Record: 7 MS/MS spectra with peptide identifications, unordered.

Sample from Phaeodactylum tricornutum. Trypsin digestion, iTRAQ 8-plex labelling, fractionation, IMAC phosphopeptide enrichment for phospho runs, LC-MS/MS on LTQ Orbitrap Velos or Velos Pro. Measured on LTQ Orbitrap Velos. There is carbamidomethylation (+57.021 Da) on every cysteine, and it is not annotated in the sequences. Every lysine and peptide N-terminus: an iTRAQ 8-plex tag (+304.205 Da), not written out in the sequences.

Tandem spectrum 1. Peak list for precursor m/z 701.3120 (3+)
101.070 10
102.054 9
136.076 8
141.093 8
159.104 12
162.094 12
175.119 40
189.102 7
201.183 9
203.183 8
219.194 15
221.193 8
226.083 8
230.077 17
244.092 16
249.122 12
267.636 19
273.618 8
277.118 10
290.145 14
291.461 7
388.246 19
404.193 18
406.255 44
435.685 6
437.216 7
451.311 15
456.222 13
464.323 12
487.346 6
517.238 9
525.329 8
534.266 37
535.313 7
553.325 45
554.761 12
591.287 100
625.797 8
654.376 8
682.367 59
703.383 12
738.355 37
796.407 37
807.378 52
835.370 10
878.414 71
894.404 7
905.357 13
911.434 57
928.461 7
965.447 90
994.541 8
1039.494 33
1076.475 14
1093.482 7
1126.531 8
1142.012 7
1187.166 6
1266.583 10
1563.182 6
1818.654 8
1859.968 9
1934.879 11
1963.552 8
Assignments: 175.119 y1, 290.145 y2, 437.216 y3, 534.266 y4, 267.636 y4²⁺, 591.287 y5, 738.355 y6, 905.357 y7, 406.255 b1, 553.325 b2, 682.367 b3, 796.407 b4, 911.434 b5, 1039.494 b6, 1126.531 b7, 517.238 y4-NH3, 807.378 y7-H3PO4, 404.193 y7-H3PO4²⁺, 878.414 y8-H3PO4, 965.447 y9-H3PO4, 535.313 b2-H2O, 894.404 b5-NH3, 1266.583 b9-H3PO4, 525.329 a2, 654.376 a3, 226.083 int EN-H2O, 230.077 int ND, 244.092 int EN, 249.122 int FE-CO, 277.118 int FE, 101.070 immonium Q, 102.054 immonium E
ID: TFENDQSAS[Phospho]FGPFDR, 0.99

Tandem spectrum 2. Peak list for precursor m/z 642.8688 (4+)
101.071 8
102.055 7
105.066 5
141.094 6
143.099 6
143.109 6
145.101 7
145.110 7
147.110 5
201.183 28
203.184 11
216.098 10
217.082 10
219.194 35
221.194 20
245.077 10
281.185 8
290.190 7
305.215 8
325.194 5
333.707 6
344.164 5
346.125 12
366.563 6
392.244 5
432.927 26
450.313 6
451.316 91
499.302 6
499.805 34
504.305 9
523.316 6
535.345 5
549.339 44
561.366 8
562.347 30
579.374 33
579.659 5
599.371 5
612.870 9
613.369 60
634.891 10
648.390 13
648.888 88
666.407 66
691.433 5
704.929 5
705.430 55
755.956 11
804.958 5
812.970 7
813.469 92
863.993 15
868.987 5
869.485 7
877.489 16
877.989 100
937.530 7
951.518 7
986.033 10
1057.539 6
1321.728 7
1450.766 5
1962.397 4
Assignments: 451.316 y1, 579.374 y2, 290.190 y2²⁺, 666.407 y3, 333.707 y3²⁺, 813.469 y4, 1057.539 y6, 392.244 b1, 499.805 b4²⁺, 549.339 b5²⁺, 613.369 b6²⁺, 648.888 b7²⁺, 705.430 b8²⁺, 755.956 b9²⁺, 877.989 b11²⁺, 951.518 b12²⁺, 561.366 y2-H2O, 562.347 y2-NH3, 648.390 y3-H2O, 325.194 y3-NH3²⁺, 804.958 b10-NH3²⁺, 868.987 b11-H2O²⁺, 986.033 b13-H2O²⁺, 216.098 int SQ, 217.082 int TD, 245.077 int DE, 346.125 int TDE, 101.071 immonium Q, 102.055 immonium E, 305.215 intact tag, 869.485 b11-H2O²⁺ M+1
ID: SSSKVQALTDEFSQK isolated at M+1, 0.99

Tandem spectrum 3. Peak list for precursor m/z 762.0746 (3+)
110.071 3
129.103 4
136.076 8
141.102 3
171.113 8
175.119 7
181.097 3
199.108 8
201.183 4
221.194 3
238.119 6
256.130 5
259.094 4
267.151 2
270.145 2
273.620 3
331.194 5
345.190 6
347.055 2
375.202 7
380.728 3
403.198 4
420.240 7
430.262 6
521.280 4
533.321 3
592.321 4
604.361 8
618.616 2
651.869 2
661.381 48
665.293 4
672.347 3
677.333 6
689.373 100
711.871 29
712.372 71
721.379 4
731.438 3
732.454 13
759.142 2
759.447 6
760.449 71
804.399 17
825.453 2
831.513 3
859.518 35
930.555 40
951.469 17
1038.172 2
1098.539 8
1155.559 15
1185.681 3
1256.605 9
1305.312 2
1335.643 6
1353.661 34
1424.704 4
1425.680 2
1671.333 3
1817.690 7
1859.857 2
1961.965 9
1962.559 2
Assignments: 175.119 y1, 521.280 y5, 592.321 y6, 689.373 y7, 345.190 y7²⁺, 804.399 y8, 951.469 y9, 1098.539 y10, 1155.559 y11, 1256.605 y12, 1353.661 y13, 677.333 y13²⁺, 1424.704 y14, 420.240 b1, 533.321 b2, 604.361 b3, 661.381 b4, 760.449 b5, 859.518 b6, 930.555 b7, 1185.681 b10, 672.347 y7-NH3, 1335.643 y13-H2O, 732.454 a5, 831.513 a6, 171.113 int VA, 181.097 int PT-H2O, 199.108 int PT, 238.119 int PTG-H2O, 256.130 int PTG, 270.145 int APT, 403.198 int PTGF, 665.293 int PTGFFD
ID: DLAGVVAPTGFFDPAGFAAR isolated at M+1, 0.99

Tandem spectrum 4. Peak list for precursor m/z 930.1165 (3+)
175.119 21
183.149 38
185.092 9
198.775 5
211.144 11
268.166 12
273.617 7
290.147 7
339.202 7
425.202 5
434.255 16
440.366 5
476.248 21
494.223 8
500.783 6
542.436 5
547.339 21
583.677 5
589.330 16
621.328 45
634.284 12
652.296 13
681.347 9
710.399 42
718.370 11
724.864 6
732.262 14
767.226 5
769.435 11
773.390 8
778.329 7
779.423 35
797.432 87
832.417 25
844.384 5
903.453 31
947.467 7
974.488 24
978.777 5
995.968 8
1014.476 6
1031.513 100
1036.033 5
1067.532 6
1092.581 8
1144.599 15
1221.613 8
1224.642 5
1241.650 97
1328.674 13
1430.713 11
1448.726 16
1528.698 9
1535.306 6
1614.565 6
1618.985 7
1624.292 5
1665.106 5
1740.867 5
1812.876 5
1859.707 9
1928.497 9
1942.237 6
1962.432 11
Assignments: 175.119 y1, 290.147 y2, 476.248 y4, 589.330 y5, 718.370 y6, 832.417 y7, 903.453 y8, 974.488 y9, 1031.513 y10, 1144.599 y11, 1241.650 y12, 621.328 y12²⁺, 1328.674 y13, 995.968 y19²⁺, 434.255 b1, 547.339 b2, 710.399 b3, 797.432 b4, 1092.581 b7, 1221.613 b8, 1014.476 y10-NH3, 1224.642 y12-NH3, 779.423 b4-H2O, 1448.726 b11-H3PO4, 1528.698 b11-H2O, 769.435 a4, 183.149 int PL-CO, 185.092 int SP, 211.144 int PL, 268.166 int PLG, 339.202 int PLGA, 425.202 int PPTE
ID: ELYSPPTES[Phospho]ASPLGAANEISVDR isolated at M+1, 0.95

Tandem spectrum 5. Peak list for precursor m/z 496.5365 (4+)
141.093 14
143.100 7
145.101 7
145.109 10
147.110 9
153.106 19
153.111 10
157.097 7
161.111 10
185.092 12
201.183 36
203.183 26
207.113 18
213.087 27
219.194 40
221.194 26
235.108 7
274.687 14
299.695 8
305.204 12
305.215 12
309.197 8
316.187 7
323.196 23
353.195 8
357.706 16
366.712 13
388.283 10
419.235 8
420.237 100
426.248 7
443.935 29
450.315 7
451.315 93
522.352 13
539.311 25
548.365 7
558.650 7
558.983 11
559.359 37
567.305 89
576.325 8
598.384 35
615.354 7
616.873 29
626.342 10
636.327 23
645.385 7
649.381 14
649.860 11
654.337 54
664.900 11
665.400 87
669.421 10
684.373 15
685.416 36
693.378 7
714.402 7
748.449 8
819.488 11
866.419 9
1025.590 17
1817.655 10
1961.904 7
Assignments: 451.315 y1, 598.384 y2, 299.695 y2²⁺, 685.416 y3, 559.359 y4²⁺, 616.873 y5²⁺, 665.400 y6²⁺, 443.935 y6³⁺, 420.237 b1, 567.305 b2, 654.337 b3, 866.419 b5, 649.860 b6²⁺, 693.378 b7²⁺, 636.327 b3-H2O, 684.373 b7-H2O²⁺, 539.311 a2, 626.342 a3, 157.097 int SP-CO, 185.092 int SP, 207.113 int FS-CO, 213.087 int PD, 235.108 int FS, 645.385 int PDK, 305.215 intact tag
ID: DFSPDKSFK, 0.99

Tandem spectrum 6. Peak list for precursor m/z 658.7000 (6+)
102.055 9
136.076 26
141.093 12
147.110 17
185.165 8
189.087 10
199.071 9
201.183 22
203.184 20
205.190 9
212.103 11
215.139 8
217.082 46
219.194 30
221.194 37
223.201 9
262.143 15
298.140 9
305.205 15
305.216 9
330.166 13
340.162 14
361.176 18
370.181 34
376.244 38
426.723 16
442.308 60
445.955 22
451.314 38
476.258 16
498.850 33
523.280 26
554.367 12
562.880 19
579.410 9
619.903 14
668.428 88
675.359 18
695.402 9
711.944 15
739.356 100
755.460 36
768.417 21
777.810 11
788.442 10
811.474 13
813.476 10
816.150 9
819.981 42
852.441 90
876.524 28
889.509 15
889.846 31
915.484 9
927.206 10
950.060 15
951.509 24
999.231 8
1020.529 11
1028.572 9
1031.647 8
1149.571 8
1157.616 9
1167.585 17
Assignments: 451.314 y1, 442.308 y2²⁺, 498.850 y3²⁺, 562.880 y4²⁺, 619.903 y5²⁺, 668.428 y6²⁺, 445.955 y6³⁺, 711.944 y7²⁺, 755.460 y8²⁺, 819.981 y9²⁺, 876.524 y10²⁺, 950.060 y11²⁺, 777.810 y12³⁺, 816.150 y13³⁺, 889.509 y15³⁺, 927.206 y16³⁺, 999.231 y18³⁺, 376.244 b1, 523.280 b2, 739.356 b4, 852.441 b5, 951.509 b6, 1167.585 b8, 554.367 y4-NH3²⁺, 811.474 y9-NH3²⁺, 675.359 b4-CH4SO, 788.442 b5-CH4SO, 1020.529 b7-H2O, 1149.571 b8-H2O, 189.087 int TD-CO, 199.071 int TD-H2O, 212.103 int PN, 217.082 int TD, 330.166 int TDL, 340.162 int PNQ, 695.402 int DKF, 768.417 int GYDK, 102.055 immonium E, 136.076 immonium Y, 305.216 intact tag, 889.846 y15³⁺ M+1
ID: AM[Oxidation]TDLVSELGYDKFLESSPNQLKK isolated at M+1, 0.99

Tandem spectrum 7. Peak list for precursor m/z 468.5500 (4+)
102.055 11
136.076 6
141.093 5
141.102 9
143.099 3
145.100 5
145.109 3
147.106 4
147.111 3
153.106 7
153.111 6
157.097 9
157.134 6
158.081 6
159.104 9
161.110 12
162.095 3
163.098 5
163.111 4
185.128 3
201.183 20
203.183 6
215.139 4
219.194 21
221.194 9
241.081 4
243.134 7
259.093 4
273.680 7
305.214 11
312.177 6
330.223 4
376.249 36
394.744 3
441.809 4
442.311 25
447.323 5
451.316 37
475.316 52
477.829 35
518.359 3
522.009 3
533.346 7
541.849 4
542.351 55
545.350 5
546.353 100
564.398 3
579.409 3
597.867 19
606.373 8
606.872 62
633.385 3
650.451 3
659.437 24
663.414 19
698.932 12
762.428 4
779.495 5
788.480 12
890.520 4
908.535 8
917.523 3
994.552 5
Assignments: 451.316 y1, 442.311 y2²⁺, 477.829 y3²⁺, 542.351 y4²⁺, 606.872 y5²⁺, 663.414 y6²⁺, 698.932 y7²⁺, 376.249 b1, 475.316 b2, 546.353 b3, 659.437 b4, 788.480 b5, 917.523 b6, 533.346 y4-H2O²⁺, 597.867 y5-H2O²⁺, 447.323 a2, 518.359 a3, 157.134 int AI-CO, 185.128 int AI, 215.139 int IE-CO, 241.081 int EE-H2O, 243.134 int IE, 259.093 int EE, 633.385 int EAK, 762.428 int EEAK, 102.055 immonium E, 305.214 intact tag
ID: AVAIEEAKK, 0.99